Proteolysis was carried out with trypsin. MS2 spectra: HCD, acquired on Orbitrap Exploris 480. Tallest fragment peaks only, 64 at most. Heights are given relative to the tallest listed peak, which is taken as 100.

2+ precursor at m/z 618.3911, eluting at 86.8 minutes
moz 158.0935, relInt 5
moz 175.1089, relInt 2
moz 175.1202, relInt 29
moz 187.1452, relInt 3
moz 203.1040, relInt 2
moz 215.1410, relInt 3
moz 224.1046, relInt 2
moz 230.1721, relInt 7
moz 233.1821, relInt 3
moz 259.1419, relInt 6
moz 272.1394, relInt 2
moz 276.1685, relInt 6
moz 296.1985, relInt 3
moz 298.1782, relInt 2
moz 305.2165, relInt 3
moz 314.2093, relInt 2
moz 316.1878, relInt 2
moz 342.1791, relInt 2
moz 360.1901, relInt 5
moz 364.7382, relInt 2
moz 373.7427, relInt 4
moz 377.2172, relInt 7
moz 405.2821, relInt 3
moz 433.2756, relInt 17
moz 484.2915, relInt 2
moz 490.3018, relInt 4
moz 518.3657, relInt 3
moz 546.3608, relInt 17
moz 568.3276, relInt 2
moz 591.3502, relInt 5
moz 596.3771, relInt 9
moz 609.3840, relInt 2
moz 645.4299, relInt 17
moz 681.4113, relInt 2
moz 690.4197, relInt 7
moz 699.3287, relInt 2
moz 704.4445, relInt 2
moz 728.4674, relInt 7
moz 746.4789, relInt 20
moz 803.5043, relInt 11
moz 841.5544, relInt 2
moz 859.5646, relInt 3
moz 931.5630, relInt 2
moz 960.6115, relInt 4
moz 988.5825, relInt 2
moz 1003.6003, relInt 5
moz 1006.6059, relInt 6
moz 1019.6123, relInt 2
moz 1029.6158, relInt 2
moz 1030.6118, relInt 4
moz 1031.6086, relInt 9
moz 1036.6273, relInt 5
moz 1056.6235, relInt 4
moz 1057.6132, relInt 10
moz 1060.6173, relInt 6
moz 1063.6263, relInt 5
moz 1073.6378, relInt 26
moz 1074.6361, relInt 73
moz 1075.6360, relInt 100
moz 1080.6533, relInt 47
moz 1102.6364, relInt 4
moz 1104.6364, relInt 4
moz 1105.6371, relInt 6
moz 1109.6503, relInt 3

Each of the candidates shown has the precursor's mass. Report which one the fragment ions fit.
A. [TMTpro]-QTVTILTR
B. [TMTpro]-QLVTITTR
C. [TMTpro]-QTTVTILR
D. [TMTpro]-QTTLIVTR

B. How many b and y ions does each candidate match? 5 for A, 13 for B, 3 for C and 5 for D.

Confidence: confident
Marked peaks:
y1-17	158.0935
y1	175.1202
y2-17	259.1419
y2	276.1685
LVT-18 internal	296.1985
TIT-18 internal	298.1782
whole tag	305.2165
LVT internal	314.2093
TIT internal	316.1878
y3-17	360.1901
y3	377.2172
a1	405.2821
b1	433.2756
y4	490.3018
a2	518.3657
b2	546.3608
y5	591.3502
p-18^2	609.3840
b3	645.4299
y6	690.4197
b4-18	728.4674
b4	746.4789
y7	803.5043
b5-18	841.5544
b5	859.5646
b6	960.6115